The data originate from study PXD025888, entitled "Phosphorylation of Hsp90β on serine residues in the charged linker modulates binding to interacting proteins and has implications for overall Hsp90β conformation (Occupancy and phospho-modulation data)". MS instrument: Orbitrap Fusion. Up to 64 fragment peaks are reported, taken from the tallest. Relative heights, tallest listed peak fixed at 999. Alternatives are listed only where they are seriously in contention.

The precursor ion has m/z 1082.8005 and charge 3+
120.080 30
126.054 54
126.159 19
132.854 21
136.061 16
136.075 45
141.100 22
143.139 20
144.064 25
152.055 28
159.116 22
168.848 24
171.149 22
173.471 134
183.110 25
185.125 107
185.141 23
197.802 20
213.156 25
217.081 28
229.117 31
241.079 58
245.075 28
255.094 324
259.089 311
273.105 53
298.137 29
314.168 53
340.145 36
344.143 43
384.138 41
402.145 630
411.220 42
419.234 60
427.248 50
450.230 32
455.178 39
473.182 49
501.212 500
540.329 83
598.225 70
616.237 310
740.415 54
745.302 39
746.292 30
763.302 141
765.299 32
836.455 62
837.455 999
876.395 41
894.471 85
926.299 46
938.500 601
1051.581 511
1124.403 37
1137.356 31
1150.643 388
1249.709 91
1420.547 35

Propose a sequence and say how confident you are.
[Acetyl]-TEEVDFLGQDS[Phospho]DGGS[Phospho]EEVVLTPAELIER[Label:13C(6)15N(4)]
Match confidence: confident, 99%

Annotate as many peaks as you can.
185.13 y1 | 314.17 y2 | 427.25 y3 | 540.33 y4 | 740.42 y6 | 837.46 y7 | 419.23 y7^2 | 938.50 y8 | 1051.58 y9 | 1150.64 y10 | 1249.71 y11 | 144.06 b1 | 273.11 b2 | 402.15 b3 | 501.21 b4 | 616.24 b5 | 763.30 b6 | 876.40 b7 | 255.09 b2-18 | 384.14 b3-18 | 598.23 b5-18 | 745.30 b6-18 | 213.16 internal VL | 229.12 internal EV | 241.08 internal EE-18 | 259.09 internal EE | 298.14 internal PAE | 344.14 internal EVD | 411.22 internal PAEL | 473.18 internal EEVD | 120.08 F immonium